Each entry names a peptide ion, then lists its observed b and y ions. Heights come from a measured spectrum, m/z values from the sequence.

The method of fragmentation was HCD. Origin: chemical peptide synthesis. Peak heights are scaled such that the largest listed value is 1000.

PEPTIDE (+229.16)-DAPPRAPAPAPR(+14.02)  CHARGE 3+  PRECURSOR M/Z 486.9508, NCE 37
189.135 , 220 y1
227.642 , 80 y4^2+
286.187 , 60 y2
311.687 , 60 y6^2+
345.197 , 450 b1
347.206 , 10 y7^2+
357.224 , 20 y3
383.724 , 500 b5^2+
416.234 , 610 b2
419.243 , 70 b6^2+
425.256 , 20 y8^2+
454.277 , 430 y4
467.769 , 20 b7^2+
473.783 , 30 y9^2+
503.288 , 250 b8^2+
513.287 , 140 b3
522.309 , 170 y10^2+
525.314 , 110 y5
551.814 , 110 b9^2+
557.828 , 1000 y11^2+
587.333 , 390 b10^2+
622.367 , 470 y6
635.859 , 30 b11^2+
693.404 , 220 y7

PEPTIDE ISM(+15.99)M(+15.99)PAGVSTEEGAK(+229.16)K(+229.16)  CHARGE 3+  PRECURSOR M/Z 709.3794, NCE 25
348.159 , 70 b3
376.276 , 10 y1
431.300 , 20 y4^2+
495.194 , 170 b4
560.342 , 10 y6^2+
610.866 , 20 y7^2+
654.382 , 220 y8^2+
663.284 , 30 b6
732.427 , 170 y10^2+
767.946 , 60 y11^2+
816.472 , 1000 y12^2+
819.374 , 30 b8
889.990 , 150 y13^2+
963.507 , 10 y14^2+

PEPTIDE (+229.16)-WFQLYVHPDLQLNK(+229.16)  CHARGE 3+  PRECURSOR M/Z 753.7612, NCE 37
366.234 , 30 y4^2+
376.276 , 850 y1
416.250 , 170 b1
490.319 , 440 y2
528.816 , 100 y7^2+
597.346 , 80 y8^2+
602.329 , 90 b7^2+
603.403 , 500 y3
691.377 , 520 b3
708.369 , 230 b9^2+
731.461 , 320 y4
804.461 , 860 b4
828.940 , 70 b11^2+
844.545 , 310 y5
885.482 , 30 b12^2+
959.572 , 190 y6
967.524 , 1000 b5
1056.625 , 890 y7
1066.592 , 720 b6
1193.684 , 70 y8
1203.651 , 140 b7

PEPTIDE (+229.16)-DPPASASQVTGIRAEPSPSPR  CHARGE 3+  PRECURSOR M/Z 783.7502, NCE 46
175.119 , 150 y1
272.172 , 120 y2
345.197 , 1000 b1
442.250 , 160 b2
456.257 , 100 y4
543.289 , 30 y5
583.817 , 20 y11^2+
610.340 , 170 b4
640.341 , 500 y6
697.372 , 140 b5
768.409 , 60 b6
769.384 , 50 y7
791.421 , 30 y15^2+
840.421 , 100 y8
855.441 , 60 b7
870.455 , 30 y17^2+
905.974 , 30 y18^2+
954.500 , 70 y19^2+
983.500 , 30 b8
1003.027 , 130 y20^2+

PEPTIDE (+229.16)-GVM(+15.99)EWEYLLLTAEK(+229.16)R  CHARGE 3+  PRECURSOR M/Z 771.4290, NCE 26
175.119 , 267 y1
266.692 , 1000 y2^2+
287.192 , 44 b1
366.732 , 67 y4^2+
386.260 , 133 b2
417.256 , 67 y5^2+
473.798 , 67 y6^2+
530.340 , 89 y7^2+
586.882 , 44 y8^2+
661.419 , 44 y3
662.338 , 89 b4
668.414 , 244 y9^2+
732.457 , 89 y4
732.935 , 44 y10^2+
825.974 , 156 y11^2+
833.504 , 133 y5
946.588 , 133 y6
964.013 , 89 y13^2+
977.460 , 89 b6
1069.584 , 111 b14^2+
1140.523 , 89 b7
1253.607 , 44 b8

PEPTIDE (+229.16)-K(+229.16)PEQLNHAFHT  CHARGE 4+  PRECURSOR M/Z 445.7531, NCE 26
120.066 , 663 y1
257.124 , 213 y2
294.218 , 200 b1^2+
306.648 , 225 y5^2+
363.670 , 112 y6^2+
404.193 , 88 y3
407.265 , 387 b3^2+
435.927 , 663 b7^3+
459.607 , 625 b8^3+
471.295 , 1000 b4^2+
475.230 , 288 y4
508.629 , 438 b9^3+
527.837 , 513 b5^2+
554.316 , 400 b10^3+
584.858 , 975 b6^2+
597.289 , 62 y10^2+
612.289 , 225 y5
653.388 , 150 b7^2+
688.906 , 137 b8^2+
762.440 , 188 b9^2+

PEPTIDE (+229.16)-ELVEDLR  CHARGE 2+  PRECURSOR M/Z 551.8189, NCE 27
175.119 , 40 y1
288.203 , 1000 y2
359.213 , 20 b1
403.230 , 20 y3
472.297 , 20 b2
571.365 , 30 b3
700.408 , 30 b4
744.425 , 10 y6
815.435 , 610 b5
928.519 , 10 b6

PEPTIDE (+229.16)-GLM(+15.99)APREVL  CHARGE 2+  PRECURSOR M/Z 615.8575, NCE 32
132.102 , 140 y1
231.170 , 270 y2
287.192 , 350 b1
400.276 , 450 b2
436.255 , 480 b6^2+
500.776 , 640 b7^2+
516.314 , 40 y4
547.311 , 320 b3
550.310 , 760 b8^2+
613.367 , 430 y5
618.348 , 1000 b4
684.404 , 280 y6
831.439 , 70 y7
944.523 , 50 y8

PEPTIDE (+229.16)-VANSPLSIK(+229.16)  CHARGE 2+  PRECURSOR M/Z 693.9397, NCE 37
329.239 , 900 b1
376.276 , 1000 y1
393.768 , 30 y5^2+
400.276 , 560 b2
489.360 , 370 y2
514.319 , 660 b3
576.392 , 650 y3
601.351 , 710 b4
689.476 , 130 y4
698.403 , 40 b5
786.529 , 980 y5
811.488 , 280 b6
873.561 , 320 y6
898.520 , 370 b7
987.604 , 250 y7
1011.604 , 150 b8
1058.641 , 600 y8

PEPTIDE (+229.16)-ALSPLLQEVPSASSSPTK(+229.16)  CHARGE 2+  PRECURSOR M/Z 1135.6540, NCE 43
301.207 , 1000 b1
376.276 , 380 y1
414.291 , 800 b2
477.323 , 70 y2
501.323 , 900 b3
574.376 , 810 y3
598.376 , 30 b4
661.408 , 190 y4
711.460 , 480 b5
748.440 , 130 y5
824.544 , 240 b6
835.472 , 120 y6
906.509 , 80 y7
952.603 , 170 b7
993.541 , 40 y8
1081.646 , 170 b8
1090.594 , 360 y9
1180.714 , 50 b9
1189.663 , 60 y10

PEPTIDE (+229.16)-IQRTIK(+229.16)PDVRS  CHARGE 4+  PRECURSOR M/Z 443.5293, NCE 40
106.050 , 30 y1
262.151 , 30 y2
287.153 , 20 y5^2+
314.211 , 80 b3^2+
343.254 , 220 b1
361.219 , 1000 y3
364.734 , 30 b4^2+
400.273 , 100 b6^3+
421.276 , 10 b5^2+
432.624 , 20 b7^3+
465.782 , 80 y6^2+
470.966 , 980 b8^3+
476.246 , 30 y4
503.989 , 50 b9^3+
522.324 , 50 y7^2+
572.848 , 50 y8^2+
573.299 , 120 y5
841.546 , 30 b5